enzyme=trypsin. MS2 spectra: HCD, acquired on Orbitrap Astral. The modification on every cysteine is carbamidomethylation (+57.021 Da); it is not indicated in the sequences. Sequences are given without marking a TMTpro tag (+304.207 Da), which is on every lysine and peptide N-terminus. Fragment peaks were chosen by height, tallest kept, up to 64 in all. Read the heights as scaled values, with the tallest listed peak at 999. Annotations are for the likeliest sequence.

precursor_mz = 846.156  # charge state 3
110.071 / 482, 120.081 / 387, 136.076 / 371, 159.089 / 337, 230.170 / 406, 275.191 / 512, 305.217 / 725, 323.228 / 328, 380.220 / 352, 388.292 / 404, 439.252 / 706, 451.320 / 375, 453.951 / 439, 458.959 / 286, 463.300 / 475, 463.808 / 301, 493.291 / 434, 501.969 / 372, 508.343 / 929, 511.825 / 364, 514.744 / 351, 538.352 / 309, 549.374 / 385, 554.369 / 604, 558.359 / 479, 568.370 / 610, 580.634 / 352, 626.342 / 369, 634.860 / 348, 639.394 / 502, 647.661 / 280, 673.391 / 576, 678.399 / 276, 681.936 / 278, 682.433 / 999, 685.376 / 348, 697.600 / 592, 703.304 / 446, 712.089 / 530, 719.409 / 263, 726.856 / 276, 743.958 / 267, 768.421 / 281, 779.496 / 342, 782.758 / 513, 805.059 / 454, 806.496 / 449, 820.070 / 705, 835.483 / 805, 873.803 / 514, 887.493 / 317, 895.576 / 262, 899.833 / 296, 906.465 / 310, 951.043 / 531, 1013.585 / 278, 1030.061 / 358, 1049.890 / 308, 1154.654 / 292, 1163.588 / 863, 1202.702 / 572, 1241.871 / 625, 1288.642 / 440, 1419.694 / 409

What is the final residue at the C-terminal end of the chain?
Lysine, symbol K.

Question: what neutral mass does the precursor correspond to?
2535.446 Da, obtained as 3 × (m/z − 1.00728).

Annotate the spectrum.
451.32 → y1 +K
508.34 → y2 +G
639.39 → y3 +M
768.42 → y4 +E
1288.64 → y8
493.29 → b2 +ST
463.30 → b3²⁺ +K
511.83 → b4²⁺ +P
568.37 → b5²⁺ +I
682.43 → b7²⁺ +ID
1013.59 → y12-H2O²⁺
439.25 → internal PIID
136.08 → imm(Y)
305.22 → intact tag

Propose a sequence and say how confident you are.
STKPIIDLYEEMGK (confident)